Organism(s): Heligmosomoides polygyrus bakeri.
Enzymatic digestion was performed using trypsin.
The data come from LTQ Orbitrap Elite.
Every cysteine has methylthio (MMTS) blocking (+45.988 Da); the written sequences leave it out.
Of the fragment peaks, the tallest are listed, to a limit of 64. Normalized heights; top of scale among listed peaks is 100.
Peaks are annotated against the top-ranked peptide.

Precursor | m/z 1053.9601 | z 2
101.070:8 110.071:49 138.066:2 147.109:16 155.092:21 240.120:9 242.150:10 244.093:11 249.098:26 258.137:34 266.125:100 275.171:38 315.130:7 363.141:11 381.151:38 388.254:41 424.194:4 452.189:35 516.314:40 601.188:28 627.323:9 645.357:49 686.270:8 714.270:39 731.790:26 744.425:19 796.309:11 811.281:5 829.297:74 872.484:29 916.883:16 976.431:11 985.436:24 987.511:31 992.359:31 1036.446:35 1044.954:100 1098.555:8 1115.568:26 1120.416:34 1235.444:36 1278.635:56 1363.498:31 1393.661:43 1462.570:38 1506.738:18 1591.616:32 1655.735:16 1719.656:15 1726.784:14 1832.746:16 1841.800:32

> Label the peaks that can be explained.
{"1044.954": "parent-H2O++", "266.125": "b2+", "829.297": "b7+", "1278.635": "y10+", "645.357": "y5+", "110.071": "imm. H", "1393.661": "y11+", "388.254": "y3+", "516.314": "y4+", "714.270": "b6+", "381.151": "b3+", "275.171": "y2+", "1462.570": "b12+", "1235.444": "b10+", "452.189": "b4+", "1120.416": "b9+", "1841.800": "y15+", "1591.616": "b13+", "992.359": "b8+", "987.511": "y8+", "1363.498": "b11+", "872.484": "y7+", "601.188": "b5+", "249.098": "b2-NH3+", "1115.568": "y9+", "731.790": "b12++", "985.436": "y16++", "744.425": "y6+", "1506.738": "y12+", "1832.746": "b15+", "1655.735": "y13+", "916.883": "b15++", "1726.784": "y14+", "796.309": "b13++", "976.431": "y16-H2O++", "363.141": "b3-H2O+", "244.093": "int. QD", "242.150": "int. QL", "686.270": "a6+", "101.070": "imm. Q", "315.130": "int. QDA", "811.281": "b7-H2O+", "424.194": "a4+"}

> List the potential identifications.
{"HQDACLDYQDQVEQLQK": "confident, 99%"}

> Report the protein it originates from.
Paramyosin (HPBE_LOCUS8802, A0A183FMY6), residues 126 to 142.

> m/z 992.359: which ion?
m/z 992.359: b8+, the first 8 residues (HQDACLDY), charge 1+.